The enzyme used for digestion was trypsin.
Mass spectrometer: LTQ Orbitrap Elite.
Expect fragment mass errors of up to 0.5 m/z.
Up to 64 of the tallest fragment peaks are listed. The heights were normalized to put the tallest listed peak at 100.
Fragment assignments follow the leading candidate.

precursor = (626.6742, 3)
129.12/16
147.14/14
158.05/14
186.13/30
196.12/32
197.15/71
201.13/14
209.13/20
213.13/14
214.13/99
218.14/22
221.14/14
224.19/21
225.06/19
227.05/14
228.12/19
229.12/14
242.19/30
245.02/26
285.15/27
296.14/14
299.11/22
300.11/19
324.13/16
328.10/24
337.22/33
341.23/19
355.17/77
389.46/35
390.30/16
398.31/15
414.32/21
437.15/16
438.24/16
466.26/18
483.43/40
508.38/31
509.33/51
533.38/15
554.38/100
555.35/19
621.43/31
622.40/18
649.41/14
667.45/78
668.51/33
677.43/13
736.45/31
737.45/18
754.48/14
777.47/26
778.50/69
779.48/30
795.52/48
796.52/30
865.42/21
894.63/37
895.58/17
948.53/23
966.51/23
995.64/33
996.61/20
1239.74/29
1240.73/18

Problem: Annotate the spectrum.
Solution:
147.14	y1 +K
218.14	y2 +A
355.17	y3 +H
483.43	y4 +Q
554.38	y5 +A
667.45	y6 +L
795.52	y7 +Q
398.31	y7^2
894.63	y8 +V
299.11	y8^3
995.64	y9 +T
1239.74	y11 +DE
242.19	b2 +QL
341.23	b3 +V
754.48	b7
129.12	y1-H2O
337.22	y3-H2O
466.26	y4-NH3
649.41	y6-H2O
777.47	y7-H2O
778.50	y7-NH3
224.19	b2-H2O
508.38	b5-H2O
509.33	b5-NH3
736.45	b7-H2O
533.38	b10-H2O^2
214.13	a2
555.35	y5 13C
668.51	y6 13C
779.48	y7-NH3 13C
796.52	y7 13C
895.58	y8 13C
996.61	y9 13C
1240.73	y11 13C

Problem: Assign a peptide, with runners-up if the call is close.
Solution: {"QLVNALDETVQLAQHAK": "99%"}

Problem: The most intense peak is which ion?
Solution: Peak m/z 554.38 -> y5: the last 5 residues (AQHAK), charge 1+.

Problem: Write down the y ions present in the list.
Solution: y1, y2, y3, y4, y5, y6, y7, y8, y9 and y11.

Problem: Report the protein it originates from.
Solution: Putative peptidase domain-containing protein (FOXG_11712, A0A0J9WR72), residues 92 to 108.

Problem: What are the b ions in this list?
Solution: b2, b3 and b7.